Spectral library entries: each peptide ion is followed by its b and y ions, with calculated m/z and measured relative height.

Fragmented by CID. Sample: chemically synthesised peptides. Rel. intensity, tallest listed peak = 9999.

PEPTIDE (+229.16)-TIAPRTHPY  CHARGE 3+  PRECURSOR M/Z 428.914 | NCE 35
> 182.08	200 (y1)
> 279.13	9599 (y2)
> 384.75	300 (b5^2)
> 385.70	100 (y6^2)
> 435.27	200 (b6^2)
> 444.30	200 (b2)
> 503.80	9999 (b7^2)
> 515.34	200 (b3)
> 552.33	200 (b8^2)

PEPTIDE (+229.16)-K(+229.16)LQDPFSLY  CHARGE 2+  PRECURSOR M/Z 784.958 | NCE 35
> 472.30	9999 (b4^2)
> 520.83	200 (b5^2)
> 587.43	500 (b1)
> 594.36	1500 (b6^2)
> 626.32	1800 (y5)
> 637.88	3501 (b7^2)
> 694.42	3798 (b8^2)
> 700.51	300 (b2)
> 828.57	500 (b3)
> 943.60	4399 (b4)
> 1187.72	200 (b6)

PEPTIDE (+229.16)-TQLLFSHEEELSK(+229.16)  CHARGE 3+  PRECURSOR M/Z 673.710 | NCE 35
> 376.28	2099 (y1)
> 459.28	200 (b2)
> 463.31	6000 (y2)
> 528.81	1200 (b7^2)
> 550.79	1300 (y7^2)
> 572.36	900 (b3)
> 576.39	4299 (y3)
> 593.33	7299 (b8^2)
> 594.31	1600 (y8^2)
> 657.85	6000 (b9^2)
> 685.44	1200 (b4)
> 705.43	2800 (y4)
> 722.37	9999 (b10^2)
> 724.39	300 (y10^2)
> 778.91	4599 (b11^2)
> 822.43	1300 (b12^2)
> 832.51	1899 (b5)
> 834.48	4199 (y5)
> 919.55	2400 (b6)
> 963.52	2300 (y6)
> 1056.60	300 (b7)
> 1100.58	200 (y7)
> 1187.61	200 (y8)

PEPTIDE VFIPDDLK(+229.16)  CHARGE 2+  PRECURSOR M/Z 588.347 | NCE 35
> 247.14	3100 (b2)
> 360.23	1800 (b3)
> 376.28	1200 (y1)
> 408.74	8798 (y5^2)
> 465.28	2500 (y6^2)
> 489.36	600 (y2)
> 538.81	100 (y7^2)
> 572.31	200 (b5)
> 604.39	500 (y3)
> 687.33	200 (b6)
> 719.41	300 (y4)
> 800.42	400 (b7)
> 816.47	9999 (y5)
> 929.55	400 (y6)

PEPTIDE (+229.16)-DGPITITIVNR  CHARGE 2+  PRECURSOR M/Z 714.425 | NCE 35
> 289.16	204 (y2)
> 301.68	1428 (y5^2)
> 345.20	6020 (b1)
> 388.23	408 (y3)
> 402.22	1531 (b2)
> 465.29	306 (y8^2)
> 499.27	408 (b3)
> 501.31	714 (y4)
> 542.33	204 (y10^2)
> 602.36	1632 (y5)
> 612.36	4082 (b4)
> 816.49	2654 (y7)
> 826.49	1938 (b6)
> 927.53	2551 (b7)
> 929.58	510 (y8)
> 1026.63	2856 (y9)
> 1040.62	2448 (b8)
> 1083.65	9999 (y10)
> 1139.69	1938 (b9)
> 1253.73	2551 (b10)

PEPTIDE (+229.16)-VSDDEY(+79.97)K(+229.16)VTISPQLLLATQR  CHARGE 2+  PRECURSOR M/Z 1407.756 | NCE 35
> 475.26	200 (y4)
> 531.30	1100 (b3)
> 588.35	600 (y5)
> 646.32	1600 (b4)
> 670.90	100 (y12^2)
> 701.43	400 (y6)
> 720.43	200 (y13^2)
> 775.37	600 (b5)
> 814.51	400 (y7)
> 844.93	600 (b10^2)
> 888.45	500 (b11^2)
> 936.97	700 (b12^2)
> 942.57	800 (y8)
> 1001.00	600 (b13^2)
> 1018.40	900 (b6)
> 1020.58	500 (y15^2)
> 1039.63	4299 (y9)
> 1057.54	600 (b14^2)
> 1085.10	1999 (y16^2)
> 1114.09	700 (b15^2)
> 1126.66	6601 (y10)
> 1142.61	4499 (y17^2)
> 1170.63	1100 (b16^2)
> 1200.12	800 (y18^2)
> 1206.15	1600 (b17^2)
> 1239.74	1400 (y11)
> 1243.64	2900 (y19^2)
> 1256.67	900 (b18^2)
> 1320.70	1899 (b19^2)
> 1340.79	6201 (y12)
> 1375.65	9999 (b7)
> 1439.86	1300 (y13)
> 1474.72	1400 (b8)
> 1575.77	300 (b9)
> 1688.85	1500 (b10)
> 1775.89	500 (b11)
> 1797.12	400 (y14)
> 1872.94	100 (b12)

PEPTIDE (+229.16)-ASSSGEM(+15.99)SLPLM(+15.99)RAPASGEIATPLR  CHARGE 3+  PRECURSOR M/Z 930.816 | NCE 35
> 670.42	238 (y6)
> 748.37	238 (b6)
> 888.94	9999 (b15^2)
> 895.40	476 (b7)
> 1061.01	238 (b19^2)

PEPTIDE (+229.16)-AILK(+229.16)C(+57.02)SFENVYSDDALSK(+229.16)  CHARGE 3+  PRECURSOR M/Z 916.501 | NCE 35
> 301.21	700 (b1)
> 376.28	900 (y1)
> 414.29	800 (b2)
> 442.82	700 (b4^2)
> 463.31	2099 (y2)
> 527.38	300 (b3)
> 566.35	600 (b6^2)
> 576.39	900 (y3)
> 639.89	1400 (b7^2)
> 647.43	4599 (y4)
> 704.41	2400 (b8^2)
> 735.37	300 (y11^2)
> 761.43	7597 (b9^2)
> 762.46	3501 (y5)
> 808.90	400 (y12^2)
> 810.96	9999 (b10^2)
> 852.42	1800 (y13^2)
> 877.48	2099 (y6)
> 884.63	6801 (b4)
> 892.49	3501 (b11^2)
> 932.44	600 (y14^2)
> 936.01	1200 (b12^2)
> 964.51	2700 (y7)
> 993.52	3601 (b13^2)
> 1044.66	300 (b5)
> 1051.04	5698 (b14^2)
> 1086.56	3601 (b15^2)
> 1111.06	900 (y15^2)
> 1127.58	4499 (y8)
> 1131.70	700 (b6)
> 1143.10	2700 (b16^2)
> 1167.61	500 (y16^2)
> 1186.61	1200 (b17^2)
> 1224.15	900 (y17^2)
> 1226.65	600 (y9)
> 1278.76	200 (b7)
> 1340.69	1000 (y10)
> 1407.81	400 (b8)
> 1469.73	200 (y11)
> 1521.85	200 (b9)
> 1616.80	200 (y12)
> 1620.92	200 (b10)
> 1783.98	100 (b11)
> 1863.86	100 (y14)

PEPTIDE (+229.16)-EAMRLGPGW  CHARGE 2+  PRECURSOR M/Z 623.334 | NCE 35
> 205.10	800 (y1)
> 262.12	1200 (y2)
> 343.19	600 (y6^2)
> 359.17	9999 (y3)
> 416.19	2900 (y4)
> 430.25	1999 (b2)
> 444.23	2199 (y8^2)
> 492.78	1400 (b7^2)
> 521.29	5698 (b8^2)
> 529.28	2099 (y5)
> 561.29	3200 (b3)
> 685.38	1100 (y6)
> 717.39	1300 (b4)
> 816.42	1999 (y7)
> 830.48	500 (b5)
> 887.46	6498 (y8)
> 1041.57	300 (b8)

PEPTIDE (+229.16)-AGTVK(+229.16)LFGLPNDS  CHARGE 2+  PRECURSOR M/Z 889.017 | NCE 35
> 301.21	100 (b1)
> 432.17	1300 (y4)
> 459.28	200 (b3)
> 514.85	500 (b6^2)
> 545.26	100 (y5)
> 558.34	200 (b4)
> 588.38	1700 (b7^2)
> 616.89	3501 (b8^2)
> 659.88	2300 (y10^2)
> 673.43	6000 (b9^2)
> 710.41	600 (y11^2)
> 749.35	200 (y7)
> 778.98	900 (b11^2)
> 836.50	9999 (b12^2)
> 862.43	200 (y8)
> 915.60	500 (b5)
> 1028.69	600 (b6)
> 1175.76	600 (b7)
> 1219.69	200 (y9)
> 1232.78	500 (b8)
> 1318.76	400 (y10)
> 1345.86	1800 (b9)
> 1476.83	100 (y12)